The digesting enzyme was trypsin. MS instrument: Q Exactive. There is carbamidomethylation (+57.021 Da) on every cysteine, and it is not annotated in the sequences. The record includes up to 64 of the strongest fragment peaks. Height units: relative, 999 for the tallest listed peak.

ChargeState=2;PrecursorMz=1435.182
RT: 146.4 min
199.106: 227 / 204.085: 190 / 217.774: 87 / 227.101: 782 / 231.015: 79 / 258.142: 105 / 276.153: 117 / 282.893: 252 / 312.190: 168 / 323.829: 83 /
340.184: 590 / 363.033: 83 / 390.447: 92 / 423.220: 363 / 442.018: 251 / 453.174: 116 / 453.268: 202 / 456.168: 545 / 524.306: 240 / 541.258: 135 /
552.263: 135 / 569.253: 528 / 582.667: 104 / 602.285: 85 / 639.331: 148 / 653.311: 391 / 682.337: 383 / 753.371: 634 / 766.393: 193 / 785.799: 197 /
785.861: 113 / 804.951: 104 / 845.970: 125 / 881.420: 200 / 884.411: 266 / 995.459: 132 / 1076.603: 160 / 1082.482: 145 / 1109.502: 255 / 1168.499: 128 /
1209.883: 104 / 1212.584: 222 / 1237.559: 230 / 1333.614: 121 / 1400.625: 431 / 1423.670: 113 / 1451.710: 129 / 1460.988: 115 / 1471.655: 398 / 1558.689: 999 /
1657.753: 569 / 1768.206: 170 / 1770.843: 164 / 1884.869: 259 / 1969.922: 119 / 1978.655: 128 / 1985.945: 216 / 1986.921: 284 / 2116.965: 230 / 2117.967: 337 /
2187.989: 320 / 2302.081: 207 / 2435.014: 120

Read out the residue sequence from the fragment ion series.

The precursor m/z of 1435.182 at charge 2+ translates to a neutral mass of 2868.349 Da.

y ions, from the C-terminus, starting at water plus a proton (19.018):
y2 276.153: +257.135 = possibly A + W, or E + K, or R + T (order not shown)
y3 423.220: +147.067 = F
y4 552.263: +129.043 = E
y5 653.311: +101.048 = T
y6 766.393: +113.082 = L/I
y7 881.420: +115.027 = D
y8 995.459: +114.039 = N
y9 1109.502: +114.043 = N
y10 1237.559: +128.057 = Q
y11 1400.625: +163.066 = Y
y12 1471.655: +71.030 = A
y13 1558.689: +87.034 = S
y14 1657.753: +99.064 = V
y15 1770.843: +113.090 = L/I
y16 1884.869: +114.026 = N
y18 2116.965: +232.096 = possibly M + T (order not shown)
y19 2187.989: +71.024 = A
Beyond the last y ion, up to the whole peptide (MH+): 681.37 = unidentified residues

From a start of one proton (1.007), the b ions read from the N-terminal end:
b ion 456.168: +455.161 = unidentified residues
b ion 569.253: +113.085 = L/I
b ion 682.337: +113.084 = L/I
b ion 753.371: +71.034 = A
b ion 884.411: +131.040 = M
b ion 1212.584: +328.173 = unidentified residues

Between the cleavages of b 884.411 and y 1884.869, by the precursor mass: 101.08 = T

Together the steps give [455.161]LLAMTNLVSAYQNNDLTEF[257.135], with each open stretch written as its mass. Leu and Ile weigh the same, so both are written L.

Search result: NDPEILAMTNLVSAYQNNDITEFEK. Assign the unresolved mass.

Gap 455.161 -> NDPE (455.165)
Gap 257.135 -> EK (257.138)
Calculated mass 2868.349 Da; observed 2868.349 Da.

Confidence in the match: 99%
Peaks accounted for:
199.106 internal-PE-CO
227.101 internal-PE
258.142 y_2-H2O
276.153 y_2
340.184 internal-PEI
423.220 y_3
453.268 internal-PEIL
456.168 b_4
524.306 internal-PEILA
541.258 a_5
552.263 y_4
569.253 b_5
653.311 y_5
682.337 b_6
753.371 b_7
766.393 y_6
881.420 y_7
884.411 b_8
995.459 y_8
1082.482 b_10-NH3
1109.502 y_9
1212.584 b_11
1237.559 y_10
1400.625 y_11
1451.710 b_14-H2O
1471.655 y_12
1558.689 y_13
1657.753 y_14
1770.843 y_15
1884.869 y_16
1985.945 y_17
2116.965 y_18
2117.967 y_18 isotope
2187.989 y_19